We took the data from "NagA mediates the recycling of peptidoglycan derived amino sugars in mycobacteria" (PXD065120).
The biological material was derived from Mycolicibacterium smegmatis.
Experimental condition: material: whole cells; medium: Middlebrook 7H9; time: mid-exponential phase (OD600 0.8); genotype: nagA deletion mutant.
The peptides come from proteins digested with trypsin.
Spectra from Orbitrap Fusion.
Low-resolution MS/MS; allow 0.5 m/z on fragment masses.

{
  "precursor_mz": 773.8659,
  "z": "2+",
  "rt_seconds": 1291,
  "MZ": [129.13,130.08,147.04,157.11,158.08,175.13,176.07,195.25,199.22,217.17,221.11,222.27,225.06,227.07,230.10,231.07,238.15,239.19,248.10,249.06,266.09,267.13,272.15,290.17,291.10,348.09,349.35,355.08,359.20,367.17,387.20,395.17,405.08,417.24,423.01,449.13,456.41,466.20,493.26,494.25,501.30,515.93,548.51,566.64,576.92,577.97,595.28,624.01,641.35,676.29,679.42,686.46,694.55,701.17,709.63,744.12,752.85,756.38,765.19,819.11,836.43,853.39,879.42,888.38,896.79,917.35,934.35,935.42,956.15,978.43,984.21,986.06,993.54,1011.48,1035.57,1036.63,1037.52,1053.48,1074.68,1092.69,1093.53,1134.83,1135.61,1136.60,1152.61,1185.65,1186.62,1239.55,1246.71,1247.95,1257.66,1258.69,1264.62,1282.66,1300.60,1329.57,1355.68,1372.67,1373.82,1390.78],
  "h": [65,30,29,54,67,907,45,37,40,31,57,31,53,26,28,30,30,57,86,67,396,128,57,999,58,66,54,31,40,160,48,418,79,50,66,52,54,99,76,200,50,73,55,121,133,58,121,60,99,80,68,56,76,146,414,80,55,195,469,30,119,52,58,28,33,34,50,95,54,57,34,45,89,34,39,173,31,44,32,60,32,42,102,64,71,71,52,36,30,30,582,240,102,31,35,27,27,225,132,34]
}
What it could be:
1. AGHEVTVYERDDR - 99%
Calculated mass: 1545.7172 Da
Error: +0.0 ppm
Bonds covered: 8 of 12
Source protein: Glutamate synthase, NADH/nadph, small subunit (MSMEG_3226, A0QXA2)
Residues: 176-188
Measured neutral mass: 1545.717 Da
Fragment ions: 290.17 y_2 | 175.13 y_1 | 1257.66 b_11 | 765.19 p-H2O^2 | 395.17 b_4 | 709.63 y_11^2 | 266.09 b_3 | 1258.69 b_11 M+1 | 1372.67 b_12 | 494.25 b_5 | 367.17 a_4 | 576.92 y_9^2 | 1373.82 b_12 M+1 | 595.28 b_6 | 836.43 y_6-NH3 | 1135.61 y_9-NH3 | 1264.62 y_10-NH3 | 466.20 a_5 | 641.35 y_10^2 | 935.42 y_7-NH3 | 248.10 b_3-H2O | 676.29 b_7-H2O | 1152.61 y_9 | 158.08 y_1-NH3 | 129.13 b_2 | 1136.60 y_9-NH3 M+1 | 272.15 y_2-H2O | 157.11 y_1-H2O | 853.39 y_6 | 387.20 y_3-H2O | 1053.48 y_8 | 1035.57 y_8-H2O | 1239.55 b_11-H2O | 238.15 a_3 | 1355.68 b_12-NH3